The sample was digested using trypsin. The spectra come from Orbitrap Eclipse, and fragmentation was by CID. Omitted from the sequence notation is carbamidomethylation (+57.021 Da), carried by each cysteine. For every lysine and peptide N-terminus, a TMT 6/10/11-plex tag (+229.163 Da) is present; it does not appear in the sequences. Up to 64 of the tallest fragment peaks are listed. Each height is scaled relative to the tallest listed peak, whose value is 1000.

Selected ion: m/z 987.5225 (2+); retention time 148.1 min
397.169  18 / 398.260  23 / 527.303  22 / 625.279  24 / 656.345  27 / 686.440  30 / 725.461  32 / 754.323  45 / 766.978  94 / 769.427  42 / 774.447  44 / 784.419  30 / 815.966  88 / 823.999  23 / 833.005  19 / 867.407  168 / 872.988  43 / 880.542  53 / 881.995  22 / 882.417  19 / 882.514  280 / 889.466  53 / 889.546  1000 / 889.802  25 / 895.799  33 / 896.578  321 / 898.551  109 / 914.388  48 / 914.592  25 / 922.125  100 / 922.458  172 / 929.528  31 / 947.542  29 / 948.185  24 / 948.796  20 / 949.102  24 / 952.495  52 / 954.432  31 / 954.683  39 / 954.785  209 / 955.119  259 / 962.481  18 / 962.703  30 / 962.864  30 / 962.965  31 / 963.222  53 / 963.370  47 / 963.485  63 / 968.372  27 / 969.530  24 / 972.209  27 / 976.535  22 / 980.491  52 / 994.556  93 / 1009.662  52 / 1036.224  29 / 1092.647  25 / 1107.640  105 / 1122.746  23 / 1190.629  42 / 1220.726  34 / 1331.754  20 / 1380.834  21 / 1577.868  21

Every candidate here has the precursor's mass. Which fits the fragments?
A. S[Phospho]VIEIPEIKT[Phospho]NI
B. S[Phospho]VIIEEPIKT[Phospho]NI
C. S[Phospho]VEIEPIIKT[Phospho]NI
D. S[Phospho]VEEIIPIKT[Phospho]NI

Option D: S[Phospho]VEEIIPIKT[Phospho]NI. Matches among the b and y ions: 5 for A, 7 for B, 8 for C and 12 for D.

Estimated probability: 99%
Interpreted peaks: [(784.42, "y4"), (994.56, "y6"), (1107.64, "y7"), (1220.73, "y8"), (1577.87, "y11"), (397.17, "b1"), (625.28, "b3"), (754.32, "b4"), (867.41, "b5"), (980.49, "b6"), (1190.63, "b8"), (774.45, "b9²⁺"), (686.44, "y4-H3PO4"), (896.58, "y6-H3PO4"), (976.54, "y6-H2O"), (1009.66, "y7-H3PO4"), (1122.75, "y8-H3PO4"), (1331.75, "y9-H2O"), (1380.83, "y10-H3PO4"), (398.26, "b2-H3PO4"), (527.30, "b3-H3PO4"), (656.35, "b4-H3PO4"), (769.43, "b5-H3PO4"), (882.51, "b6-H3PO4"), (962.48, "b6-H2O"), (1092.65, "b8-H3PO4"), (725.46, "b9-H3PO4²⁺"), (815.97, "b10-H3PO4²⁺"), (872.99, "b11-H3PO4²⁺"), (952.50, "a6")]